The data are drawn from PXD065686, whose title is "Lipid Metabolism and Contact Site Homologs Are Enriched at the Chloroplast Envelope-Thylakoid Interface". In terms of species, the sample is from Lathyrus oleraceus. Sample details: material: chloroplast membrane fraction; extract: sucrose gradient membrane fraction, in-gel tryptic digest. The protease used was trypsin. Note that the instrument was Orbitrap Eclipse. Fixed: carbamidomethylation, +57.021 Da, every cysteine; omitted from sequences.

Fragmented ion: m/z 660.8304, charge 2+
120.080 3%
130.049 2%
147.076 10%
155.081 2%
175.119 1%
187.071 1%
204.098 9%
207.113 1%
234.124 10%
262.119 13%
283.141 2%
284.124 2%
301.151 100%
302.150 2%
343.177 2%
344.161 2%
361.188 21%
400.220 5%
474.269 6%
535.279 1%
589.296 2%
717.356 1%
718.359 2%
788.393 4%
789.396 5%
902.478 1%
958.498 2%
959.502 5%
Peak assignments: 175.119 is y(1); 474.269 is y(4); 589.296 is y(5); 717.356 is y(6); 788.393 is y(7); 958.498 is y(9); 207.113 is a(2); 120.080 is F immonium
Putative peptide: FSQGIAQDPTTR (0.45); FSQGLAQDPTTR (0.45)
Mass alone cannot separate the I and L versions.
Observed mass: 1319.646 Da